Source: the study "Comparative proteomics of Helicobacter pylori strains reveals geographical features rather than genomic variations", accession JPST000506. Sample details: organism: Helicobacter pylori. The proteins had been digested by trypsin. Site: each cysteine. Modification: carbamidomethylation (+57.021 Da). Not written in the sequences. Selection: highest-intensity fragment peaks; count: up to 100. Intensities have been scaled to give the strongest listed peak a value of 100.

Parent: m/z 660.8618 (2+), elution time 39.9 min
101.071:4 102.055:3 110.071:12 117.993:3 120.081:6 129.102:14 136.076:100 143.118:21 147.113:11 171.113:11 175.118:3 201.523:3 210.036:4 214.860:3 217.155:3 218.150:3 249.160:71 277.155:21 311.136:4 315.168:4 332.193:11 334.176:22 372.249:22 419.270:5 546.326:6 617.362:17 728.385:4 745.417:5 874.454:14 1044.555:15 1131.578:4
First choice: YLGIEQATLNAK (99%)
Modifications: none
Formula: C59H97N15O19
Monoisotopic mass: 1319.7085 Da
Mass error: +0.4 ppm
Cleavages seen: 8 of 11
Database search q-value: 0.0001
Precursor neutral mass: 1319.709 Da
Order not fixed by the main ion series: Y1-L2, I4-E5, T8-L9
Ion assignments: 147.113 [y1 +K]; 218.150 [y2 +A]; 332.193 [y3 +N]; 546.326 [y5 +TL]; 617.362 [y6 +A]; 745.417 [y7 +Q]; 277.155 [b2 +YL]; 334.176 [b3 +G]; 129.102 [y1-H2O]; 315.168 [y3-NH3]; 249.160 [a2]; 143.118 [LG-CO internal]; 171.113 [LG internal]; 101.071 [imm Q]; 102.055 [imm E]; 136.076 [imm Y]